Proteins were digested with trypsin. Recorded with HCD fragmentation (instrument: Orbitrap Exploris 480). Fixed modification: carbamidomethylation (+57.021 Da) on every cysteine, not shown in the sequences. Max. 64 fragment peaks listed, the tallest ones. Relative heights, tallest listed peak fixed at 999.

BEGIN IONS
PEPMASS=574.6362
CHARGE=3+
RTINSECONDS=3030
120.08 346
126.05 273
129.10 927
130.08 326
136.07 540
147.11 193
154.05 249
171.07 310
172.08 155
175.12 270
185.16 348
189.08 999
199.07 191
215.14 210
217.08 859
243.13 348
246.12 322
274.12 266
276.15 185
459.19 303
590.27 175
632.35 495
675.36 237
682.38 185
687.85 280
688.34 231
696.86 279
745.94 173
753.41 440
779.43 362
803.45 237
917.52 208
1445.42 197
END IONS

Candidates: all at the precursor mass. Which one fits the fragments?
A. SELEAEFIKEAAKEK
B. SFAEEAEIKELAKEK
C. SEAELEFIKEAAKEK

Candidate A: SELEAEFIKEAAKEK. The counts of b and y ions that match are 8 for A, 2 for B and 6 for C.

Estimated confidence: confident, 99%
Annotated peaks: [(120.08, "imm F"), (129.10, "y1-H2O"), (130.08, "y1-NH3"), (147.11, "y1"), (189.08, "a2"), (199.07, "b2-H2O"), (215.14, "int(EL-CO)"), (217.08, "b2"), (243.13, "int(EL)"), (276.15, "y2"), (632.35, "y11(2+)"), (675.36, "y6"), (687.85, "y12-H2O(2+)"), (688.34, "y12-NH3(2+)"), (696.86, "y12(2+)"), (753.41, "y13(2+)"), (803.45, "y7")]